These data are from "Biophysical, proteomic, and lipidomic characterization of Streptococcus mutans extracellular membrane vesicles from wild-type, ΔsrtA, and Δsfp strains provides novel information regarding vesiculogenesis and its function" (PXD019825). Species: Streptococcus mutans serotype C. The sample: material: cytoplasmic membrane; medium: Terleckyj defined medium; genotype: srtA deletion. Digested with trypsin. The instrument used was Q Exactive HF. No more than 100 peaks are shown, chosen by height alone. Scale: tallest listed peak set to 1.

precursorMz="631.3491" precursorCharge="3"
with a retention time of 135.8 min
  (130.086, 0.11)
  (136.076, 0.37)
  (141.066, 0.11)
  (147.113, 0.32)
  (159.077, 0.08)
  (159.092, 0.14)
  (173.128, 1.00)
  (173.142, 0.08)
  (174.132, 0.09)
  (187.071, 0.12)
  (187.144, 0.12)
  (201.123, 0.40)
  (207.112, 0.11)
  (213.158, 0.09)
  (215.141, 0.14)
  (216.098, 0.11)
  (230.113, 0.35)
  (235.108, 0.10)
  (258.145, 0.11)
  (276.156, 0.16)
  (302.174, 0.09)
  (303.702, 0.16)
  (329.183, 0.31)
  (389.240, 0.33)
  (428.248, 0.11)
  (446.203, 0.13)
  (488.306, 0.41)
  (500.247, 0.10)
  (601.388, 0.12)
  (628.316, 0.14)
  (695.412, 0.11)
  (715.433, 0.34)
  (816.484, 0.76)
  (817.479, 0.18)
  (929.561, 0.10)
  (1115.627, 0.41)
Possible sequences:
#1 SITQSFIGEITNIVLEK (very strong, 99%)
Modified residues: none
Molecular formula: C85H142N20O28
Cleavages seen: 11 of 16
Organism: Streptococcus mutans
Interpreted peaks: 147.113 y1 +K, 276.156 y2 +E, 389.240 y3 +L, 488.306 y4 +V, 601.388 y5 +I, 715.433 y6 +N, 816.484 y7 +T, 929.561 y8 +I, 1115.627 y10 +GE, 201.123 b2 +SI, 302.174 b3 +T, 130.086 y1-NH3, 258.145 y2-H2O, 173.128 a2, 159.077 internal GE-CO, 187.071 internal GE, 187.144 internal IT-CO, 207.112 internal SF-CO, 213.158 internal IV, 215.141 internal IT, 216.098 internal QS, 230.113 internal TQ, 235.108 internal SF, 329.183 internal ITN, 428.248 internal TNIV, 174.132 a2 M+1